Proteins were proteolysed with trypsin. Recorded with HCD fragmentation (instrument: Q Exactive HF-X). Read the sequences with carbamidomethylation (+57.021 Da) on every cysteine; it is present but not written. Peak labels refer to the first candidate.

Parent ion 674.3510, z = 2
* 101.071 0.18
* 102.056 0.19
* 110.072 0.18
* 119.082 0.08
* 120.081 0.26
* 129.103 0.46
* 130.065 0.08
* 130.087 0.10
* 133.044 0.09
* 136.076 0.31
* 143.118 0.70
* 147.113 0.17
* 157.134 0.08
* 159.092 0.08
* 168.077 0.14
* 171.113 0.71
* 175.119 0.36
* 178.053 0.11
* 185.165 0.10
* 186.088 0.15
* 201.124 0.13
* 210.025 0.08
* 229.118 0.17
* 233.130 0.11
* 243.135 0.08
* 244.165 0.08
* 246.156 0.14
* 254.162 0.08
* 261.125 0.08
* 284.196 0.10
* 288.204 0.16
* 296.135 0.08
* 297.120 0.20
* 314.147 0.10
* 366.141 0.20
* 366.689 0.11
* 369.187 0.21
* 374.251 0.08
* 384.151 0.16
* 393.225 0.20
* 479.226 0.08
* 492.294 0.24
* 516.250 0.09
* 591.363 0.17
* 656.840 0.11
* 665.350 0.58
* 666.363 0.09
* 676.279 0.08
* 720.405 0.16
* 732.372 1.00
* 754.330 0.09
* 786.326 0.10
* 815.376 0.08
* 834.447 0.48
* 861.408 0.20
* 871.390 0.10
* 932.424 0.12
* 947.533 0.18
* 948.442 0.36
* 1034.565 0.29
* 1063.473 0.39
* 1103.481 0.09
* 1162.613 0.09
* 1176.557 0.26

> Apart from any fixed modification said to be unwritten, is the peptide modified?
Modifications to report: none.

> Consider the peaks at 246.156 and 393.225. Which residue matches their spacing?
Between the peaks lies a gap of 147.069, matching phenylalanine (F), for which the residue mass is 147.068.

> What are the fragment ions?
101.071: a1, 102.056: imm. E, 120.081: imm. F, 168.077: b2-H2O, 175.119: y1, 186.088: b2, 246.156: y2, 296.135: b3-H2O, 297.120: b3-NH3, 314.147: b3, 384.151: b4-NH3, 393.225: y3, 492.294: y4, 591.363: y5, 665.350: precursor-H2O(2+), 720.405: y6, 834.447: y7, 947.533: y8, 1034.565: y9, 1162.613: y10

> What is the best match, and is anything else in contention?
QGQSLNEVVFAR, strong, 90%
Apparently also in the isolation window: AVLDSEPSMEIR (2+), giving 171.113: b2, 284.196: b3, 288.204: y2, 732.372: y6, 948.442: y8, 1063.473: y9, 1176.557: y10